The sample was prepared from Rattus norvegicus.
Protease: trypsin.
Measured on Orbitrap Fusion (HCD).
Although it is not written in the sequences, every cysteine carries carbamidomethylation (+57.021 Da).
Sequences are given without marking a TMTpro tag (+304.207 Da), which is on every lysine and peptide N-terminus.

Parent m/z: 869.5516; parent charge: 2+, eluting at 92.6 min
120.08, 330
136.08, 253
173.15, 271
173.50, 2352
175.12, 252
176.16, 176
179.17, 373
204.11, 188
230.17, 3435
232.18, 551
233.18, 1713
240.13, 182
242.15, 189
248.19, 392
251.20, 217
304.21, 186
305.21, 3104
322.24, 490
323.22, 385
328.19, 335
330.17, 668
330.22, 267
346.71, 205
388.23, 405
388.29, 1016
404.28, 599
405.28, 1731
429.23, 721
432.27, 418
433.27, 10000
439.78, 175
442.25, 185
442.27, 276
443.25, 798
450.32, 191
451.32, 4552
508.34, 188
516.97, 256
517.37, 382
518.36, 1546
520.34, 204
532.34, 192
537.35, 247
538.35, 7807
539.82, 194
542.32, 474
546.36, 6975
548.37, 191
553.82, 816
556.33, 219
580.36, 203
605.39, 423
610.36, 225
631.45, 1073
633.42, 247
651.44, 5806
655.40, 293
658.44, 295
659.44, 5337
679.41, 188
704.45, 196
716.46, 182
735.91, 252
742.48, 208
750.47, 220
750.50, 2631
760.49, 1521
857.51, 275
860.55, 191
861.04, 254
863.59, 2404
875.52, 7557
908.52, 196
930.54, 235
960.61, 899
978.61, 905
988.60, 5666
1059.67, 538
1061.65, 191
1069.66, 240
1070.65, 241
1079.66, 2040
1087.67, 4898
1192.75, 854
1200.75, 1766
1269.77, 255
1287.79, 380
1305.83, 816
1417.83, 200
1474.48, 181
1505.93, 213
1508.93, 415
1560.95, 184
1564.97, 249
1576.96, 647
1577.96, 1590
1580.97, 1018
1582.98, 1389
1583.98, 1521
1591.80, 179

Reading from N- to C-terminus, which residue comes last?
Lysine (K).

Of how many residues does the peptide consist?
10 residues.

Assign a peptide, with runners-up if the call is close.
QLITDLVISK 99%

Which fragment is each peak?
  451.32 y1
  538.35 y2
  651.44 y3
  750.50 y4
  863.59 y5
  978.61 y6
  1079.66 y7
  1192.75 y8
  1305.83 y9
  433.27 b1
  546.36 b2
  659.44 b3
  760.49 b4
  875.52 b5
  988.60 b6
  1087.67 b7
  1200.75 b8
  1287.79 b9
  520.34 y2-H2O
  633.42 y3-H2O
  960.61 y6-H2O
  1061.65 y7-H2O
  742.48 b4-H2O
  857.51 b5-H2O
  1069.66 b7-H2O
  1070.65 b7-NH3
  1269.77 b9-H2O
  405.28 a1
  518.36 a2
  631.45 a3
  1059.67 a7
  860.55 prec-H2O(2+)
  861.04 prec-NH3(2+)
  328.19 internal-DLV
  330.17 internal-ITD
  429.23 internal-TDLV
  443.25 internal-LITD
  305.21 intact tag

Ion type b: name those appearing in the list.
b1, b2, b3, b4, b5, b6, b7, b8 and b9.

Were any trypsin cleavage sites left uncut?
There are none.